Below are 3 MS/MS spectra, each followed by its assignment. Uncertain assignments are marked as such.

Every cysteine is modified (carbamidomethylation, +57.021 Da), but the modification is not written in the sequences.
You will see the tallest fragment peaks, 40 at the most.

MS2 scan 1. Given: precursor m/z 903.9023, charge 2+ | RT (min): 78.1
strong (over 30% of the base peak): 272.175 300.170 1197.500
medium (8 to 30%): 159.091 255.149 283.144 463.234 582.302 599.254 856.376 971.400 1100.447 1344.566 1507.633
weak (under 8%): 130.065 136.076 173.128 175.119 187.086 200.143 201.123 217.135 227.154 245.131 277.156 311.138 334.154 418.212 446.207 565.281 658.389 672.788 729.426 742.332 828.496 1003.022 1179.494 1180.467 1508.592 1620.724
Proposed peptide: WLYFPEDNCPFYR
Conf.: almost certain, 99%
Peak annotations: 136.076 [Imm-Y] | 159.091 [Imm-W] | 175.119 [y1] | 272.175 [a2] | 277.156 [int LY] | 283.144 [int YF-CO] | 300.170 [b2] | 311.138 [int YF] | 463.234 [b3] | 565.281 [y4-NH3] | 582.302 [y4] | 599.254 [y9 2+] | 672.788 [y10 2+] | 742.332 [y5] | 856.376 [y6] | 971.400 [y7] | 1100.447 [y8] | 1179.494 [y9-H2O] | 1180.467 [y9-NH3] | 1197.500 [y9] | 1344.566 [y10] | 1507.633 [y11] | 1620.724 [y12]

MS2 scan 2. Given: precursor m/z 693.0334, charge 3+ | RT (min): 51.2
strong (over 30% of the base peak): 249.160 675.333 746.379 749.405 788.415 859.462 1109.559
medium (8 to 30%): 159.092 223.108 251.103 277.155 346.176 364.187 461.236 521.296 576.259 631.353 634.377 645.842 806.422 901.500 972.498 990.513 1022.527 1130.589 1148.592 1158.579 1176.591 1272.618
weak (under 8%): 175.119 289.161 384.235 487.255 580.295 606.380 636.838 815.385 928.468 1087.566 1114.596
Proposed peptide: RLNHIN[Deamidated]GPSWLIVDANEK
Conf.: almost certain, 99%
Peak annotations: 159.092 [Imm-W] | 384.235 [b3] | 461.236 [y4] | 521.296 [b4] | 576.259 [y5] | 606.380 [a5] | 634.377 [b5] | 675.333 [y6] | 749.405 [b6] | 788.415 [y7] | 806.422 [b7] | 901.500 [y8] | 972.498 [b9-H2O] | 990.513 [b9] | 1087.566 [y9] | 1148.592 [a10] | 1158.579 [b10-H2O] | 1176.591 [b10]

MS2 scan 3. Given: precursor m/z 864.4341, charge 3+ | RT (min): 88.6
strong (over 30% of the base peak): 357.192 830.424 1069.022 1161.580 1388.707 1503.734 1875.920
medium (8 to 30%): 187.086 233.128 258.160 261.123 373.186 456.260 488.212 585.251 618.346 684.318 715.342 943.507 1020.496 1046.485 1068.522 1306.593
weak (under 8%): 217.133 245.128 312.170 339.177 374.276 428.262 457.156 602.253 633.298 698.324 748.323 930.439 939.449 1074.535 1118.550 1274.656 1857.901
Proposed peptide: GLWVPYPFQN[Deamidated]NISMLPDEDKVK
Conf.: more likely than not, 65%
Also possible: GLWVPYPFQNN[Deamidated]ISMLPDEDKVK (less likely, 30%)
Same sequence; the site is what is uncertain.
Peak annotations, taking the likeliest candidate: 217.133 [int PF-CO] | 233.128 [int PY-CO] | 245.128 [int PF] | 261.123 [int PY] | 339.177 [b3-H2O] | 357.192 [b3] | 373.186 [int PFQ] | 374.276 [y3] | 428.262 [a4] | 456.260 [b4] | 457.156 [int PDED] | 488.212 [int PFQN[Deamidated]] | 585.251 [int PDEDK] | 602.253 [int PFQN[Deamidated]N] | 618.346 [y5] | 633.298 [int PYPFQ] | 684.318 [int PDEDKV] | 715.342 [int PFQN[Deamidated]NI] | 830.424 [y7] | 943.507 [y8] | 1068.522 [y18 2+] | 1161.580 [y10] | 1274.656 [y11] | 1388.707 [y12] | 1503.734 [y13] | 1857.901 [y16-H2O] | 1875.920 [y16]

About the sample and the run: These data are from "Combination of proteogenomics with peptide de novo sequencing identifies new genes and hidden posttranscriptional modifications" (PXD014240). Sample: Sordaria macrospora. Sample details: strain: R19027 (wild type); genotype: wild type; genome: PRJNA391581; material: mycelium; time: 7 days; medium: BMM liquid medium; method: trypsin digestion, pH 8. The protease used was trypsin.